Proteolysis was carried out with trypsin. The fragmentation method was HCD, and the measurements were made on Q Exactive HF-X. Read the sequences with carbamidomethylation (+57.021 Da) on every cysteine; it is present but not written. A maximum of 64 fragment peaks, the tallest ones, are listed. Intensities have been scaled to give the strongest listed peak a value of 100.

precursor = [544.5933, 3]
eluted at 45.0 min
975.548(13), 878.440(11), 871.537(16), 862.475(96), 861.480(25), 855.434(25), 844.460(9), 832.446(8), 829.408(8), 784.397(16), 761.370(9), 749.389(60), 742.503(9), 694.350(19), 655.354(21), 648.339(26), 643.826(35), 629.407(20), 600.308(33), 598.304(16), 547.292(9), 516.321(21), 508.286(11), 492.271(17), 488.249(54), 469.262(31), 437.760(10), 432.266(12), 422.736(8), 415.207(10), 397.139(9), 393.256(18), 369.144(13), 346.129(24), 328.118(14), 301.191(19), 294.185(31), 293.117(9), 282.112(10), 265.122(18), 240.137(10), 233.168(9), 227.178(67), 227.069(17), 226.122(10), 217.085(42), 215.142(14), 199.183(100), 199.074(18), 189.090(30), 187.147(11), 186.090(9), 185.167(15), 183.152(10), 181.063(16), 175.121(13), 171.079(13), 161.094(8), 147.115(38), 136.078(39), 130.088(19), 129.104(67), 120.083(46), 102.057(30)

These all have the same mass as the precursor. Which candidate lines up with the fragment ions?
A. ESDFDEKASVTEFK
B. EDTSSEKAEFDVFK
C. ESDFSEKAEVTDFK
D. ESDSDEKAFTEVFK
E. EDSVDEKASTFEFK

The answer is B, EDTSSEKAEFDVFK.

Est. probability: 99%
Ion assignments: 147.115 [y1], 294.185 [y2], 393.256 [y3], 508.286 [y4], 655.354 [y5], 784.397 [y6], 855.434 [y7], 492.271 [y8^2+], 600.308 [y10^2+], 643.826 [y11^2+], 694.350 [y12^2+], 346.129 [b3], 129.104 [y1-H2O], 130.088 [y1-NH3], 227.069 [b2-H2O], 328.118 [b3-H2O], 102.057 [a1], 217.085 [a2], 120.083 [F immonium]